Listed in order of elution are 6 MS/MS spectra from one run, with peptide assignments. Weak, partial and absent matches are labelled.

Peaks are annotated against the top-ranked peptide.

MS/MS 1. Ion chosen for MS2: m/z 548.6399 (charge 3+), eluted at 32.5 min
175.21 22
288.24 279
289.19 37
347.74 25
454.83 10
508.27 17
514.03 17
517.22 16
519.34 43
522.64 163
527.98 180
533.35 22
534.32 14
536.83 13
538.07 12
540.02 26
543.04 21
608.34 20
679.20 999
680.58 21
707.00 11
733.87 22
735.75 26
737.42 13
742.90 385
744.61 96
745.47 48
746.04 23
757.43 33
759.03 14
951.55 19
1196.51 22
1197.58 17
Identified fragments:
175.21: y(1)
288.24: y(2)
517.22: y(4)
679.20: b(6)++
735.75: b(7)++
Candidate: [+304.2071]-K[+304.2071]C[+57.0215]TENDIR
Match confidence: 55%
Alternative assignments: nothing close

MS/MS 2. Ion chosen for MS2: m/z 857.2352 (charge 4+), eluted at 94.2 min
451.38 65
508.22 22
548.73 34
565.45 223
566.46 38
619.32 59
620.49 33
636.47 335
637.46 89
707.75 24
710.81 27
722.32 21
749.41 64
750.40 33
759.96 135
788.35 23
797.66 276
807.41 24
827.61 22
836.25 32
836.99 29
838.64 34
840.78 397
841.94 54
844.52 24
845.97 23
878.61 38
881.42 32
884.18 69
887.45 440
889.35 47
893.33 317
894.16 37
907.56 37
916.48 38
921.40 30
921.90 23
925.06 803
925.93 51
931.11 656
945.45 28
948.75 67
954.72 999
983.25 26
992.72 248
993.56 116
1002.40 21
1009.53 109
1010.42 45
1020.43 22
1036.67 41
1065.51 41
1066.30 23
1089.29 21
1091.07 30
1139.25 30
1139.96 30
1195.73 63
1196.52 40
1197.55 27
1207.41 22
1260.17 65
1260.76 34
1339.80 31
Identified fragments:
451.38: y(1)
565.45: y(2)
566.46: y(2) 13C
636.47: y(3)
637.46: y(3) 13C
749.41: y(4)
750.40: y(4) 13C
759.96: b(11)+++
797.66: b(12)+++
838.64: a(2)
840.78: b(13)+++
893.33: y(13)++ or b(15)+++
907.56: y(6)
931.11: b(16)+++
954.72: b(17)+++
1036.67: y(7)
1139.25: b(11)++
1195.73: b(12)++
Candidate: [+304.2071]-K[+304.2071]EDDK[+304.2071]LTEEEFIEGTLANK[+304.2071]
Match confidence: 99%
Alternative assignments: nothing close
Mods: a TMTpro tag on the N-terminus, a TMTpro tag on K1, a TMTpro tag on K5 and a TMTpro tag on K19; Calculated mass: 3424.9084 Da; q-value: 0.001

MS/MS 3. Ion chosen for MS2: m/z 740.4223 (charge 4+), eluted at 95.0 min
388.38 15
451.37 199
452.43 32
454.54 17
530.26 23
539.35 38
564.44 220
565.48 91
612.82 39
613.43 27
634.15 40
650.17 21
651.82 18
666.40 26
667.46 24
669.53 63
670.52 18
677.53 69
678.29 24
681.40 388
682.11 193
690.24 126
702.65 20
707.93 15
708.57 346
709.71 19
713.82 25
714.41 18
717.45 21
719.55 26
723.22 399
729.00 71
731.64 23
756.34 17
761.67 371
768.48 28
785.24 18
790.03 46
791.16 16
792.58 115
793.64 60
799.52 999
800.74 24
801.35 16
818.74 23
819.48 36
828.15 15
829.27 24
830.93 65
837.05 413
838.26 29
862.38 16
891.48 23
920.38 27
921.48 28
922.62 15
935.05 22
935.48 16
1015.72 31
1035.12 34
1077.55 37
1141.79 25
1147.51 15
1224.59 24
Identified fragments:
451.37: y(1)
452.43: y(1) 13C
564.44: y(2)
565.48: y(2) 13C
677.53: y(3)
681.40: b(6)++
690.24: b(12)+++
702.65: y(9)++
723.22: b(13)+++
761.67: b(14)+++
792.58: y(4)
793.64: y(4) 13C
799.52: y(11)++
837.05: b(16)+++
891.48: y(5)
1015.72: y(12)++
1141.79: b(14)++
Candidate: [+304.2071]-ETAHWK[+304.2071]PPPWNDVDILK[+304.2071]
Match confidence: 95%
Alternative assignments: nothing close
Mods: a TMTpro tag on the N-terminus, a TMTpro tag on K6 and a TMTpro tag on K17; Calculated mass: 2957.6585 Da; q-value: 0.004

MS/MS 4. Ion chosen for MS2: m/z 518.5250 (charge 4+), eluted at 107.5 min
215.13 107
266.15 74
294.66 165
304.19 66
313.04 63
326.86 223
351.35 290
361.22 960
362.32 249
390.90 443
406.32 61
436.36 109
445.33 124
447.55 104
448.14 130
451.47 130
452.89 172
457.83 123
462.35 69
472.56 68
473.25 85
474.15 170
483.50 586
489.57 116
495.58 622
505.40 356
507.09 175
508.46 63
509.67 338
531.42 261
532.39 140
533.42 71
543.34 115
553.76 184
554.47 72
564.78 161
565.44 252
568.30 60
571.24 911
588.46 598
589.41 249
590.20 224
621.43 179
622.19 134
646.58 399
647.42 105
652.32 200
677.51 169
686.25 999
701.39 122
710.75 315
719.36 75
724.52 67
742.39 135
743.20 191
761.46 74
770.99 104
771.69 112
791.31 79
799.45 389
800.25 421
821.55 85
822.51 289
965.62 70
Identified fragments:
266.15: y(5)++
304.19: y(2)
351.35: y(7)++
361.22: y(3)
362.32: y(3) 13C
406.32: a(1)
472.56: y(9)++
483.50: b(6)++
505.40: b(2)
531.42: y(5)
553.76: y(10)++
588.46: y(6)
621.43: b(8)++
646.58: y(12)++
652.32: b(3)
686.25: b(9)++
701.39: y(7)
710.75: y(13)++
742.39: b(10)++
770.99: b(11)++
799.45: b(12)++
965.62: b(6)
Candidate: [+304.2071]-EAFQNAYLELGGLGER
Match confidence: 99%
Alternative assignments: nothing close
Mods: a TMTpro tag on the N-terminus; Calculated mass: 2070.0707 Da; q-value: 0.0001

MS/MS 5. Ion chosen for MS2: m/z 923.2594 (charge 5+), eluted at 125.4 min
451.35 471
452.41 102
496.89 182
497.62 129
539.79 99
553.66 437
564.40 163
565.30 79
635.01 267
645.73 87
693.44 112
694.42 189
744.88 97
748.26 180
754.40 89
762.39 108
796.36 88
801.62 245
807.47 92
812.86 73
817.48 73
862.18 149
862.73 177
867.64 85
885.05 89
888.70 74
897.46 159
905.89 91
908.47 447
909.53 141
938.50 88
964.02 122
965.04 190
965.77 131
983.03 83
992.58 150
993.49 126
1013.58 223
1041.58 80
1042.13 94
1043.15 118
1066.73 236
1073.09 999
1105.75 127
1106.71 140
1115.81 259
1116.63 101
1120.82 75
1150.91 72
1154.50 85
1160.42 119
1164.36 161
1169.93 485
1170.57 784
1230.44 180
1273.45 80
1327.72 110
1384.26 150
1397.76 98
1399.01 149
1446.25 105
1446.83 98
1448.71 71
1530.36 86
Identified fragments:
451.35: y(1)
452.41: y(1) 13C
553.66: b(7)++
564.40: y(2)
565.30: y(2) 13C
693.44: y(3)
694.42: b(3)
807.47: b(4)
909.53: y(5)
992.58: b(6)
1105.75: b(7)
1115.81: y(22)+++
1169.93: y(23)+++
1397.76: b(9)
Candidate: [+304.2071]-FEIINAIYEPTEEEC[+57.0215]EWK[+304.2071]PDEEDEVSEELK[+304.2071]
Match confidence: 90%
Alternative assignments: nothing close
Mods: a TMTpro tag on the N-terminus, carbamidomethylation on C15, a TMTpro tag on K18 and a TMTpro tag on K30; Calculated mass: 4611.2560 Da; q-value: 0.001

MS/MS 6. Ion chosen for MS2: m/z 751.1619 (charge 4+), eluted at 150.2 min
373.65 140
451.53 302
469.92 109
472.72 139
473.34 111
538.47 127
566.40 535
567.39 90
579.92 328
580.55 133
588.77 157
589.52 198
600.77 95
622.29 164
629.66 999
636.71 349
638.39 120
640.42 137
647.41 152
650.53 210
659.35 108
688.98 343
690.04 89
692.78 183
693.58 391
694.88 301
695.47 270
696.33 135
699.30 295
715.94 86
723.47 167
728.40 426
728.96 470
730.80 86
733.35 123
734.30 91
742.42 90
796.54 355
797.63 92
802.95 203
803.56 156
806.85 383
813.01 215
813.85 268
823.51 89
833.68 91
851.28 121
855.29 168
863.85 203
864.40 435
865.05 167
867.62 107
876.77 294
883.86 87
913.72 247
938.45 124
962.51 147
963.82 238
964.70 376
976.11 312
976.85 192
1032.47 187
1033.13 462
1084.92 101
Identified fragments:
451.53: y(1)
469.92: y(5)++
566.40: y(2)
567.39: y(2) 13C
647.41: b(4)
688.98: b(11)++
695.47: y(3)
696.33: y(3) 13C
802.95: b(13)++
813.85: y(11)++
823.51: y(4)
833.68: b(6)
864.40: y(12)++
876.77: b(14)++
913.72: y(13)++
938.45: y(5)
962.51: b(7)
976.11: b(16)++
Candidate: [+304.2071]-TALGVSELTVTDLFQAIDQEDK[+304.2071]
Match confidence: 99%
Alternative assignments: nothing close
Mods: a TMTpro tag on the N-terminus and a TMTpro tag on K22; Calculated mass: 3000.6152 Da; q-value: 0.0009

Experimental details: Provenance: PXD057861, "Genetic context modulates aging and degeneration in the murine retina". The sample derives from Mus musculus. The sample: material: retina; mixed conditions: nine mouse strains at 4, 12 and 18 months, both sexes, plus pooled carrier channel. Protease used: trypsin. Instrument: Orbitrap Eclipse (fragmentation by CID). MS2 resolution: low (0.5 m/z tolerance).